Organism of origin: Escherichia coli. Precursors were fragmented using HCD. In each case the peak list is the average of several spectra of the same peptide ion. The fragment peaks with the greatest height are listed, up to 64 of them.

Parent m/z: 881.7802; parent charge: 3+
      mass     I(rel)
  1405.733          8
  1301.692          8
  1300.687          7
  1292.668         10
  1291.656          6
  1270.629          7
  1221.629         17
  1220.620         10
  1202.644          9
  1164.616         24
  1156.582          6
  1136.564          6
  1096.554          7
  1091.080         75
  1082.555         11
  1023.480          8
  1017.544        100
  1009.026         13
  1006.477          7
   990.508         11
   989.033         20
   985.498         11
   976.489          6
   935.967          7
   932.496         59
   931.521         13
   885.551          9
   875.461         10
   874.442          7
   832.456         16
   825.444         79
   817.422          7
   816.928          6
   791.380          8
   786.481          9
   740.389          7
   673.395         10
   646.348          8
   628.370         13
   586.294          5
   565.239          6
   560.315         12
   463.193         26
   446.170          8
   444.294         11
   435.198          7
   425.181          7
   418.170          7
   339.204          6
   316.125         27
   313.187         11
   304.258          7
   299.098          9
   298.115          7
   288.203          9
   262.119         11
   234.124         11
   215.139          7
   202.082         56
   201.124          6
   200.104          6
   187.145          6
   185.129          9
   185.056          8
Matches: {"IAQFN(+0.98)VVSEAHN(+0.98)EGTIVSVSDGVIR": "90%"}
PTMs: deamidation on N5 and deamidation on N12; Formula: C114H183N31O41; Monoisotopic mass: 2642.3188 Da; Matched intensity: 11%; Bonds covered: 9 of 24; Protein's organism: Escherichia coli
Assigned peaks:
b2 185.13
y2 288.20
b3 313.19
y4 444.29
y6 646.35
y8 832.46
y9 931.52
y18++ 935.97
y19-H2O++ 976.49
y19++ 985.50